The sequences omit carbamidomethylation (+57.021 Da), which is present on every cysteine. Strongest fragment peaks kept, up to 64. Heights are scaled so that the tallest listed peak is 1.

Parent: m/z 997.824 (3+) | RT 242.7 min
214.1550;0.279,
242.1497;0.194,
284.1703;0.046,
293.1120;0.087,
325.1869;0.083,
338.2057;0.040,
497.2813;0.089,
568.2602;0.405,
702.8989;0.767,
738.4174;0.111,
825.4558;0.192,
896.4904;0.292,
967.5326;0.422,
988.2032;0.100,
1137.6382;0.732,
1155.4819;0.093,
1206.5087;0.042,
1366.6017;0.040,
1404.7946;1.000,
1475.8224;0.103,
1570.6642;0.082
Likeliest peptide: QLIDDMFETMYEAPGIGLAATQVNVHK
Certainty: 0.90
Other contenders: none found
Mods: none
Chemical formula: C132H207N33O42S2
Theoretical neutral mass: 2990.4518 Da
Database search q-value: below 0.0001
Neutral mass: 2990.450 Da
Peak assignments:
m/z 214.1550: a2+
m/z 242.1497: b2+
m/z 284.1703: y2+
m/z 293.1120: YE internal
m/z 325.1869: PGIG internal
m/z 338.2057: b3-NH3+
m/z 497.2813: y4+
m/z 568.2602: b5-NH3+
m/z 702.8989: y14++
m/z 738.4174: y15++
m/z 825.4558: y7+
m/z 896.4904: y8+
m/z 967.5326: y9+
m/z 1137.6382: y11+
m/z 1206.5087: b10-H2O+
m/z 1404.7946: y14+
m/z 1475.8224: y15+

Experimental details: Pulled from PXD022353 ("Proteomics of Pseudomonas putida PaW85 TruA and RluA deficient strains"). Biological source: Pseudomonas putida KT2440. Recorded for this sample: strain: PaW85 (KT2440 isogenic); material: whole cells; genotype: wild type; medium: M9 glucose + casamino acids; time: mid-log phase. Proteins were subjected to digestion with trypsin. Mass spectrometer: LTQ Orbitrap XL.